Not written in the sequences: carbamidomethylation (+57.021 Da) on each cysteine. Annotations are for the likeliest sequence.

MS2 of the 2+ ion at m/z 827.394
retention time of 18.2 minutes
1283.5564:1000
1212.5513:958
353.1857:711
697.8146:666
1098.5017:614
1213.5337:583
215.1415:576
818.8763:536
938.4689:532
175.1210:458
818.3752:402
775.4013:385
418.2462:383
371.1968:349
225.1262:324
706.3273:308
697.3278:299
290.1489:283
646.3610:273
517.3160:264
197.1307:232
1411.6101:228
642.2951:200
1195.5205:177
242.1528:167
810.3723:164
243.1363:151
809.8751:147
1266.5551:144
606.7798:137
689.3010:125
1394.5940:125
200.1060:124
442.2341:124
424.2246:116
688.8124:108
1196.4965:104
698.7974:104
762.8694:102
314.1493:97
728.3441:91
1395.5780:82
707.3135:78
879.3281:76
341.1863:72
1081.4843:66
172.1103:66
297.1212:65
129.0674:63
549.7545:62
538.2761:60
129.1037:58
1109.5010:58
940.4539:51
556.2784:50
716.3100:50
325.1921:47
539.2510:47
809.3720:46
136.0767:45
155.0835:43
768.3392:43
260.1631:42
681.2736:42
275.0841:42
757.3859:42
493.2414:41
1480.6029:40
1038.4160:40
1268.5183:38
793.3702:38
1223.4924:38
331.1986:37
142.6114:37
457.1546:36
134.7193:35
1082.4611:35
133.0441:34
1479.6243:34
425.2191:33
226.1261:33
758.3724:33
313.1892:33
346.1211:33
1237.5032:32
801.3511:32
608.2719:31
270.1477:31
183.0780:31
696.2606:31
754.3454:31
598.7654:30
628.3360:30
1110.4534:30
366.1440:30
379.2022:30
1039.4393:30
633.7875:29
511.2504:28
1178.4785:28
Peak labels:
y1+: 175.1210
y2+: 290.1489
y3+: 418.2462
y4+: 517.3160
y5+: 646.3610
y6+: 775.4013
y7+: 938.4689
y8+: 1098.5017
y8++: 549.7545
y9+: 1212.5513
y9++: 606.7798
y10++: 642.2951
y11++: 706.3273
y12++: 762.8694
b2+: 243.1363
b3+: 371.1968
b4+: 442.2341
b5+: 556.2784
b6+: 716.3100
y6-H2O+: 757.3859
y6-NH3+: 758.3724
y6-H2O++: 379.2022
y8-NH3+: 1081.4843
y9-NH3+: 1195.5205
y10-NH3+: 1266.5551
y10-NH3++: 633.7875
y11-H2O++: 697.3278
y11-NH3++: 697.8146
y12-NH3++: 754.3454
b2-H2O+: 225.1262
b3-H2O+: 353.1857
b4-H2O+: 424.2246
b5-NH3+: 539.2510
a2+: 215.1415
precursor-H2O++: 818.3752
precursor-NH3++: 818.8763
internal QA-CO: 172.1103
internal QA: 200.1060
internal LQ: 242.1528
internal NC: 275.0841
internal LQA: 313.1892
internal QAN: 314.1493
internal ANC: 346.1211
immonium C(cam): 133.0441
immonium Y: 136.0767
ID: ELQANCYEEVKDR
P(correct): 0.99
Modifications: only the fixed ones; Calculated monoisotopic mass: 1652.7464 Da; Intensity explained: 69%; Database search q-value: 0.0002; Measured neutral mass: 1652.773 Da; Specificity: one end was not made by the enzyme; Order not fixed by the main ion series: none

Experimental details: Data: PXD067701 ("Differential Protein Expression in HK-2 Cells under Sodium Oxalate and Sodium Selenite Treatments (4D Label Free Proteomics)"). Taxon: Homo sapiens. Sample details: strain: HK-2; material: cells. Digestion protease: trypsin. Note that the data were acquired on Q Exactive with HCD fragmentation.